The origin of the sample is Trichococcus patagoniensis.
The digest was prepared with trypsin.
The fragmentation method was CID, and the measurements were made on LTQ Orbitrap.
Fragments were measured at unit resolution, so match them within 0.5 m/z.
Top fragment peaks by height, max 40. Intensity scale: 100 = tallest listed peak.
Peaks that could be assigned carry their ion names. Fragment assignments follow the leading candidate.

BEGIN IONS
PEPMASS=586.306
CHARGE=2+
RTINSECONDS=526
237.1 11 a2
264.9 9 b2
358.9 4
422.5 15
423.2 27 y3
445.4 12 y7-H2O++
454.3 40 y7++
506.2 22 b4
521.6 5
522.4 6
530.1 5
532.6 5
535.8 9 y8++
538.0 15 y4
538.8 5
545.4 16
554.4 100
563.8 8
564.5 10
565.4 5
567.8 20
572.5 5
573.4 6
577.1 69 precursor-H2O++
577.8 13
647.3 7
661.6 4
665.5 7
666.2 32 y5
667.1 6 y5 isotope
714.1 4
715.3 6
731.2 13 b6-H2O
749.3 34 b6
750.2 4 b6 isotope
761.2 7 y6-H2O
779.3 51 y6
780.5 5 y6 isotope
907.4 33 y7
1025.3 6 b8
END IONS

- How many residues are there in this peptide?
  9 residues.

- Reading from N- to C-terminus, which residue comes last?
  Lysine, K.

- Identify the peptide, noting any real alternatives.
  TYKIKDM(ox)EK
Estimated confidence: 99%

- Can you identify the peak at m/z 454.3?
  That's y7++ at m/z 454.3, in other words the last 7 residues (KIKDMEK), charge 2+.

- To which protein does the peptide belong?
  Aldehyde-alcohol dehydrogenase (C8U37_1337, A0A2T5I843), residues 589 to 597.

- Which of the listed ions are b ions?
  b2, b4, b6 and b8.

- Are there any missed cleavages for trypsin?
  No cut occurred after K3 and K5, so the count is 2.